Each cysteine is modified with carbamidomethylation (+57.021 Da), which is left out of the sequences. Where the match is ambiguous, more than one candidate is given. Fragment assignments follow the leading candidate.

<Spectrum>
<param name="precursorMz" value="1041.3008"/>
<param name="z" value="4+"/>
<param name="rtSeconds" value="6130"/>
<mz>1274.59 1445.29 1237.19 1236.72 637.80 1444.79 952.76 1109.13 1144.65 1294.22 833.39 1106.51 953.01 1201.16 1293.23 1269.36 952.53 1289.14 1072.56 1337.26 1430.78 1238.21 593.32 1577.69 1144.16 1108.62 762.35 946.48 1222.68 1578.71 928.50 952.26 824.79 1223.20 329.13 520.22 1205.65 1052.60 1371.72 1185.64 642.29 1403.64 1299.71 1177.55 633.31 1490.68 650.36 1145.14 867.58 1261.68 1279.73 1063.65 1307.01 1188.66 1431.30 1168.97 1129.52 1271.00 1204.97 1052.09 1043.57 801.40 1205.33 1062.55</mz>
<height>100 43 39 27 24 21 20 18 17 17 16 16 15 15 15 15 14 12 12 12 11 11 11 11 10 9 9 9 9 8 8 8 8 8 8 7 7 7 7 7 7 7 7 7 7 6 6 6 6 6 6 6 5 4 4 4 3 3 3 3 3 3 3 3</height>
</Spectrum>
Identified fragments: int. PAC = 329.13 | y4 = 520.22 | b10^2+ = 593.32 | y5 = 633.31 | y11^2+ = 637.80 | int. PACLAE = 642.29 | y6 = 762.35 | b22^3+ = 824.79 | y7 = 833.39 | y8 = 946.48 | b18-NH3^2+ = 1043.57 | b18^2+ = 1052.09 | b9 = 1072.56 | y9 = 1106.51 | b19^2+ = 1108.62 | b20^2+ = 1144.16 | b20^2+ M+1 = 1144.65 | y10 = 1177.55 | b10 = 1185.64 | b21^2+ = 1201.16 | y11 = 1274.59 | b23^2+ = 1293.23 | y12 = 1403.64 | b26^2+ = 1444.79 | b26^2+ M+1 = 1445.29 | y13 = 1490.68 | y14 = 1577.69
Candidate peptides:
1. NILAFRDQNILLGTTYRIIANALSSEPACLAEIEEDK [90%]
Precursor mass error: +7.8 ppm | Explained intensity: 54% | Source protein: DNA-dependent protein kinase catalytic subunit (PRKDC, P78527) | Position in protein: 3319-3355 | Protein's organism: Homo sapiens | Residues whose order the peaks leave open: N1-N9, L11-I18, E34-K37

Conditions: Origin (species): Homo sapiens. Sample conditions: strain: U2OS; treatment: hydroxyurea; time: 2 h; extract: His10-SUMO-2 conjugate purification (denaturing). The sample was digested using trypsin. Tandem mass spectra were obtained by HCD.